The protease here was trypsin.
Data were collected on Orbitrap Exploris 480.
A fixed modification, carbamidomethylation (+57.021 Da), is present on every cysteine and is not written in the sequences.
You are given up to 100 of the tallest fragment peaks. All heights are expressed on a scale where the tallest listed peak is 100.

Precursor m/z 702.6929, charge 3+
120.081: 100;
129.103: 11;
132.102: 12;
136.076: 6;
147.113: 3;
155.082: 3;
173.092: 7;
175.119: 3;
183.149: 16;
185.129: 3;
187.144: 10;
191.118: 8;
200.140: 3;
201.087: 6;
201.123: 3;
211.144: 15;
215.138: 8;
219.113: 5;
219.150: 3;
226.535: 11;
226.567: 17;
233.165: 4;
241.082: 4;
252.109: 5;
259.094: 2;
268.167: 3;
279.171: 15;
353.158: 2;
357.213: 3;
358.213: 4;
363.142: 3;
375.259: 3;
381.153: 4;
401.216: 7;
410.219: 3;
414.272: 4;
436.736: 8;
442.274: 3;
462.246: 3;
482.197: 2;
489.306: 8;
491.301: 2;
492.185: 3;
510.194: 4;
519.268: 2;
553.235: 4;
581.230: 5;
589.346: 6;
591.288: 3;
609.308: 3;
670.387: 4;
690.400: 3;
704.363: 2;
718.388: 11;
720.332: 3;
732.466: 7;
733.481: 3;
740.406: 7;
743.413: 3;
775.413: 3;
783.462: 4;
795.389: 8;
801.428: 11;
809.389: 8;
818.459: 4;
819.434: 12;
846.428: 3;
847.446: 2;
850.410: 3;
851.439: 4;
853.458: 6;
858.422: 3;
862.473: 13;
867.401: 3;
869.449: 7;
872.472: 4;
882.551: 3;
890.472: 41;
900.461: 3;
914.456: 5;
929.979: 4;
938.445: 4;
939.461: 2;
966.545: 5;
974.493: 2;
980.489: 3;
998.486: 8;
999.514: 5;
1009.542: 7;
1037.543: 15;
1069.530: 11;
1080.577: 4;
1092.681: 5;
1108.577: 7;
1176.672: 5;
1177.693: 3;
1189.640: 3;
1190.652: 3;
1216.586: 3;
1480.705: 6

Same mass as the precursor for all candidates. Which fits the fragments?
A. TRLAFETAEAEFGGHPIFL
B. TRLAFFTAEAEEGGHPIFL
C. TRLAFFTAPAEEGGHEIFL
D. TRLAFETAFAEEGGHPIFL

Answer: D (TRLAFETAFAEEGGHPIFL). b and y ions that find a matching peak: 14 for A, 15 for B, 5 for C and 20 for D.

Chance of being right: 99%
Peaks accounted for: F immonium at 120.08; b8 at 890.47; int(PI-CO) at 183.15; int(PI) at 211.14; y2 at 279.17; b9 at 1037.54; a8 at 862.47; b7 at 819.43; y1 at 132.10; b7-H2O at 801.43; y10 at 1069.53; b6 at 718.39; y4 at 489.31; y9 at 998.49; b8-H2O^2 at 436.74; b15^2 at 809.39; int(AF-CO) at 191.12; y7 at 740.41; y8 at 869.45; int(TA) at 173.09; b7-H2O^2 at 401.22; b10 at 1108.58; a9 at 1009.54; b5 at 589.35; int(AE) at 201.09; b14 at 1480.71; int(GGH) at 252.11; int(AF) at 219.11; b17^2 at 914.46; int(PIF) at 358.21; b8-H2O at 872.47; int(EGGH) at 381.15; y8-H2O at 851.44; int(EE-H2O) at 241.08; a10 at 1080.58; b4 at 442.27; y11 at 1216.59; b7^2 at 410.22; y9-H2O at 980.49; int(TA-H2O) at 155.08; int(LA) at 185.13; b9^2 at 519.27; int(EE) at 259.09